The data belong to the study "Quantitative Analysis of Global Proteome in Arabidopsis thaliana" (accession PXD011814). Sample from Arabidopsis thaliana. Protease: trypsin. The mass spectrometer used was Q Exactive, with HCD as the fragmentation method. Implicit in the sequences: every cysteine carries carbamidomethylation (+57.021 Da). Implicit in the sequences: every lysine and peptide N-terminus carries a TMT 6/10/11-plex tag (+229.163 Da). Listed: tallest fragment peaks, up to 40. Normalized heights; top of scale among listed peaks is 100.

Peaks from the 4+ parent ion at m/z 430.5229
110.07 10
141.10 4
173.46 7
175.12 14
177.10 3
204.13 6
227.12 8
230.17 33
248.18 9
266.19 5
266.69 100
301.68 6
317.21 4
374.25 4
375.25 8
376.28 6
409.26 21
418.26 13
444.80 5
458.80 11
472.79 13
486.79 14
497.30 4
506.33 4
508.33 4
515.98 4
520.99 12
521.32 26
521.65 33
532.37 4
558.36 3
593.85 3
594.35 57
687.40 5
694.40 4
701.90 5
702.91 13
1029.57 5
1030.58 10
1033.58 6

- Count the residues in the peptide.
  9 residues.

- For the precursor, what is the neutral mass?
  It is 1718.062 Da, since (m/z − 1.00728) × 4 gives that value.

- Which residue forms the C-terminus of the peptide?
  R, arginine.

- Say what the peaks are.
  y2++: 266.69
b7++: 594.35
intact tag: 230.17
b3++: 409.26
y1: 175.12
b4++: 458.80
y4-NH3: 687.40
b5++: 508.33

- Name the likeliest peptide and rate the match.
  TKEVVGDKR
Confidence: 0.99
Other possibilities: none in contention

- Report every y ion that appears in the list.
  y1 and y2.

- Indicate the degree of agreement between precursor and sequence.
  The deviation from the calculated m/z of 430.5238 is -2.0 ppm.